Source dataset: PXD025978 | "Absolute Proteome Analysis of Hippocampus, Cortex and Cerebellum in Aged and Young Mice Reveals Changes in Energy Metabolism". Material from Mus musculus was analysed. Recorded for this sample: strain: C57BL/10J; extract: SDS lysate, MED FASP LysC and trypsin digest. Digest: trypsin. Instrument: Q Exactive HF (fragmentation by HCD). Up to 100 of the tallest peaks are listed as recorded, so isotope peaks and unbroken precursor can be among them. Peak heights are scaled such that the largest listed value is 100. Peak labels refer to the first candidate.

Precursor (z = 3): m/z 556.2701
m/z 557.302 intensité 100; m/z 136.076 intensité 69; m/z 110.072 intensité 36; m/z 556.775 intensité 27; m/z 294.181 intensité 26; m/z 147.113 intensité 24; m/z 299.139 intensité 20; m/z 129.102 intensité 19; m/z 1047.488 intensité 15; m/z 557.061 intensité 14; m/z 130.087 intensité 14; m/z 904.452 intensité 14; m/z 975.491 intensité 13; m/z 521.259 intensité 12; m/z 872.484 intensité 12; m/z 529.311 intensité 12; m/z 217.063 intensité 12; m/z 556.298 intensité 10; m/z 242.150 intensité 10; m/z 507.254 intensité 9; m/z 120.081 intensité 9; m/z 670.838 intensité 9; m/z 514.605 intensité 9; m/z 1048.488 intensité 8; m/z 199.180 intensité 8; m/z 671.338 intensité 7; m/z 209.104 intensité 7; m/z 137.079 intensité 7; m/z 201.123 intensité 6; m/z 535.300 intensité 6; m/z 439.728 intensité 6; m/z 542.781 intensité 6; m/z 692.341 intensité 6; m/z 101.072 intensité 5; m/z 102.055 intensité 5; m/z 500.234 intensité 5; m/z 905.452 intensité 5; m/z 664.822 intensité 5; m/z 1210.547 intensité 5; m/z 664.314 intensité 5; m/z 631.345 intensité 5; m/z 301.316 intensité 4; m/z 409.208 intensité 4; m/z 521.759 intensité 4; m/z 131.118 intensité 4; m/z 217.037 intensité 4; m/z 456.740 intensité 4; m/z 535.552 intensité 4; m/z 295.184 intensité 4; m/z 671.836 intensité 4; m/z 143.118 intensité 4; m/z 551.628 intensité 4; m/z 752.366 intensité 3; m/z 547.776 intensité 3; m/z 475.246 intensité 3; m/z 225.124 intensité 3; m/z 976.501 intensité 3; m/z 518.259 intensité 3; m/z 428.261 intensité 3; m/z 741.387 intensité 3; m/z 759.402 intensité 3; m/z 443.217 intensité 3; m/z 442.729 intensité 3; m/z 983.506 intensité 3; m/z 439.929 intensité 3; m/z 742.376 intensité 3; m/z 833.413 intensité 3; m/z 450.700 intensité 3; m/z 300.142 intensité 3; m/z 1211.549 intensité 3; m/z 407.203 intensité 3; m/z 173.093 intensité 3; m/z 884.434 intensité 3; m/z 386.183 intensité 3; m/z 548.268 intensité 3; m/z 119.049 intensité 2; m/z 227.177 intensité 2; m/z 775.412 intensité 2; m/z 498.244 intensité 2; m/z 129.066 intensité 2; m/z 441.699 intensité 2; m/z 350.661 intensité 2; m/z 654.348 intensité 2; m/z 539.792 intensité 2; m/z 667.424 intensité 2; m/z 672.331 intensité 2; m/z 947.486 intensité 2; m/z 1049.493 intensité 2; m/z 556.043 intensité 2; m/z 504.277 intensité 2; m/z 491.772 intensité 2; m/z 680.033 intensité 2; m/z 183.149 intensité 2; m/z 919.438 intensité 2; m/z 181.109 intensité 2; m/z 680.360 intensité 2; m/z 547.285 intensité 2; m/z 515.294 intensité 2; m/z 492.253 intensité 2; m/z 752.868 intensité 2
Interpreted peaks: 147.113 is y(1) +K; 294.181 is y(2) +F; 409.208 is y(3) +N[Deamidated]; 884.434 is y(7); 983.506 is y(8) +V; 492.253 is y(8)(2+); 542.781 is y(9)(2+) +T; 670.838 is y(12)(2+) +GAQ; 752.366 is y(13)(2+) +Y; 129.102 is y(1)-18; 130.087 is y(1)-17; 299.139 is a(2); 101.072 is immonium Q; 120.081 is immonium F; 136.076 is immonium Y; 137.079 is immonium Y M+1; 295.184 is y(2) M+1; 300.142 is a(2) M+1; 671.338 is y(12)(2+) M+1; 671.836 is y(12)(2+) M+2; 752.868 is y(13)(2+) M+1
Putative peptide: YYGAQTVRSTMN[Deamidated]FK, probability 99%
Modifications: deamidation on N12
Molecular formula: C74H111N19O23S
Mass error: +3.8 ppm
Explained intensity: 32%
Taxon: Mus musculus
Order taken from the database: G3-Q5, R8-M11